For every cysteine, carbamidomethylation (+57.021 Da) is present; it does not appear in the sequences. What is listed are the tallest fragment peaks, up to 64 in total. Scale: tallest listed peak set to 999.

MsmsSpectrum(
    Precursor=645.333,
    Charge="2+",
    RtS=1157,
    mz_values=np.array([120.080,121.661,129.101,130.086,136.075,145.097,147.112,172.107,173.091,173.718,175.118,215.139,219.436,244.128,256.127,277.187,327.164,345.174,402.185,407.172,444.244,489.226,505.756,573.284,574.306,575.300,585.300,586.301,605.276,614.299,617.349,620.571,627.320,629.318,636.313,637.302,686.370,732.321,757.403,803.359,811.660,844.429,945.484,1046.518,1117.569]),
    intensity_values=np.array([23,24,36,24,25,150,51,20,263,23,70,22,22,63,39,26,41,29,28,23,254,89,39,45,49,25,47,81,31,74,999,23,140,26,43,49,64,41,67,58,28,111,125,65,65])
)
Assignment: TAATTSALEPAEK, 99%
Mods: none; Formula: C54H92N14O22; Bond coverage: 9 of 12; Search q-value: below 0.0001; Species: Caenorhabditis elegans; Precursor neutral mass: 1288.651 Da; Residues whose order the peaks leave open: T1-A2, P10-E12
Ions assigned:
173.09  b2
444.24  y4
145.10  a2
945.48  y9
844.43  y8
757.40  y7
1117.57  y11
1046.52  y10
686.37  y6
244.13  b3
147.11  y1
573.28  y5
327.16  b4-H2O
129.10  y1-H2O
345.17  b4
130.09  y1-NH3

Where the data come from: Sample source (organism): Caenorhabditis elegans. Conditions of this sample: material: embryos; treatment: heat stress (26 °C); extract: GFP-Trap immunoprecipitation. The protein sample was treated with trypsin for digestion. Data were collected with HCD fragmentation on Orbitrap Exploris 480.